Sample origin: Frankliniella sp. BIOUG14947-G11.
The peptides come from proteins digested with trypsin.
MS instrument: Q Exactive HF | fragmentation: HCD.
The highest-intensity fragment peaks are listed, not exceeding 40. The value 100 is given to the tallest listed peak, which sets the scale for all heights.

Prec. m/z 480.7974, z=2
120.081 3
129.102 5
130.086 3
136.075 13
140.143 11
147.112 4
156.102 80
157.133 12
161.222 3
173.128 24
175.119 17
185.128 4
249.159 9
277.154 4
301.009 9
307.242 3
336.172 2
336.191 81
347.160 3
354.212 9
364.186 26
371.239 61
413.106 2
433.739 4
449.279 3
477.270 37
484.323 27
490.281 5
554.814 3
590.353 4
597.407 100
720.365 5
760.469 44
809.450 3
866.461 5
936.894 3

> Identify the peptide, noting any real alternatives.
K[Lactyl]YLIPVR
Confidence: fairly high, 90%
Other contenders: -

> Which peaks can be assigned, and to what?
136.075 = immonium Y | 173.128 = a1 | 175.119 = y1 | 249.159 = internal YL-CO | 277.154 = internal YL | 336.191 = a2 | 347.160 = b2-NH3 | 354.212 = y3-NH3 | 364.186 = b2 | 371.239 = y3 | 449.279 = a3 | 477.270 = b3 | 484.323 = y4 | 590.353 = b4 | 597.407 = y5 | 760.469 = y6

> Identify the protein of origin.
Digestive cysteine proteinase 1 isoform X1 (LOC113212999, A0A6J1TAC5, Frankliniella occidentalis), residues 173 to 179 (shared; other genes: 1).

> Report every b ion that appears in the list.
b2, b3 and b4.